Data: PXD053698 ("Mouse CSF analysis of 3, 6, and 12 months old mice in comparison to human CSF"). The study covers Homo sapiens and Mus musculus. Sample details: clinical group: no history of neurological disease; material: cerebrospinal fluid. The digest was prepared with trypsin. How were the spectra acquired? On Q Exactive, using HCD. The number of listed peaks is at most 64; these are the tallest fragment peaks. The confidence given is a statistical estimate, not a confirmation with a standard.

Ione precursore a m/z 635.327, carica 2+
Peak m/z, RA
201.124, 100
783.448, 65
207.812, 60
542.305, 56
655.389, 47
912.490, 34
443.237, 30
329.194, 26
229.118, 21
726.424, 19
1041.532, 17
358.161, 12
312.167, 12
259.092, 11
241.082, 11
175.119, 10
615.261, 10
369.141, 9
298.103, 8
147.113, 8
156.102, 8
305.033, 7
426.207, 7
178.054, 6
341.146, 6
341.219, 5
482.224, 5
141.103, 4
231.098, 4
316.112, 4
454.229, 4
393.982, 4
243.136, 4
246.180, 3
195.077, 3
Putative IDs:
- DIEEGAIVNPGR (99%)
Mods: none
Calculated monoisotopic mass: 1268.6361 Da
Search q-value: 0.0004
From protein: Receptor-type tyrosine-protein phosphatase zeta (PTPRZ1, P23471)
Species: Homo sapiens
Observed mass: 1268.639 Da
Matched peaks: {"175.119": "y1", "329.194": "y3", "443.237": "y4", "542.305": "y5", "655.389": "y6", "726.424": "y7", "783.448": "y8", "912.490": "y9", "1041.532": "y10", "229.118": "b2", "358.161": "b3", "615.261": "b6", "312.167": "y3-NH3", "426.207": "y4-NH3", "201.124": "a2", "231.098": "internal EE-CO", "241.082": "internal EE-H2O", "259.092": "internal EE", "298.103": "internal EEG-H2O", "316.112": "internal EEG", "341.219": "internal GAIV"}